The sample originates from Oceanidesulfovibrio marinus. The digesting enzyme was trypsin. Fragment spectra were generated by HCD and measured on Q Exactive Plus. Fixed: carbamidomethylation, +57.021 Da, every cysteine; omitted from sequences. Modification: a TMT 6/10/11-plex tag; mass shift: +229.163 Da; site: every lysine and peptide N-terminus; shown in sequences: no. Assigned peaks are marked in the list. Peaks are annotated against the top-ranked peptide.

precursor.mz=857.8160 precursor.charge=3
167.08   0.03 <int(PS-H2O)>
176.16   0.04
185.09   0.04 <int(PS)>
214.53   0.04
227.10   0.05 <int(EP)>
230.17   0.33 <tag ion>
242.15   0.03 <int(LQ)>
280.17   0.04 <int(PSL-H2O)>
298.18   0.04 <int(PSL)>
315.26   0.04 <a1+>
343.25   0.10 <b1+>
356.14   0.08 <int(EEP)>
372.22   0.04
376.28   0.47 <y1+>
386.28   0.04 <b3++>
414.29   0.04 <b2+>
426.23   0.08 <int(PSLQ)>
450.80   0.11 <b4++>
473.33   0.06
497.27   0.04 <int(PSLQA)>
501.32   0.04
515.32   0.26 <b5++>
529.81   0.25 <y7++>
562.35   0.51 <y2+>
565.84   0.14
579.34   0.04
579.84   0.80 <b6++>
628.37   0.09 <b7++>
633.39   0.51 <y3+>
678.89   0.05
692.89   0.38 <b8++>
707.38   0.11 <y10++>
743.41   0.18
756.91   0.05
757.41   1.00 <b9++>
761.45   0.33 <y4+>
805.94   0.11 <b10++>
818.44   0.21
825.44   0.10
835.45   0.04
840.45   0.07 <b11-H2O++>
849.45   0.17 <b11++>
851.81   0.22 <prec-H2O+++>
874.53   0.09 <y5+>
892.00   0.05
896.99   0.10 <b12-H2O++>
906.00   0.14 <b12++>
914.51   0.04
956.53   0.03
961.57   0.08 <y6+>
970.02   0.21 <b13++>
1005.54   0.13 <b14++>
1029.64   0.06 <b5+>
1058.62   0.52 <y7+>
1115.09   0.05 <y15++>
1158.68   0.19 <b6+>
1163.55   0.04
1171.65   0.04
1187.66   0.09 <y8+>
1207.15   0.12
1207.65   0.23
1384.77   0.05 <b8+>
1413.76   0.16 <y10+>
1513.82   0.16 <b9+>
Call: LAKEEEPEEPSLQAWK (almost certain)
Mods: only the fixed ones
Formula: C108[13C]12H190N23[15N]3O35
Calculated monoisotopic mass: 2570.4201 Da
Bonds covered: 15 of 15
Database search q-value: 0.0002
Protein match: ATP-dependent protease ATPase subunit HslU (hslU, A0ABX6NC41)
Neutral mass: 2570.426 Da
Order not fixed by the main ion series: none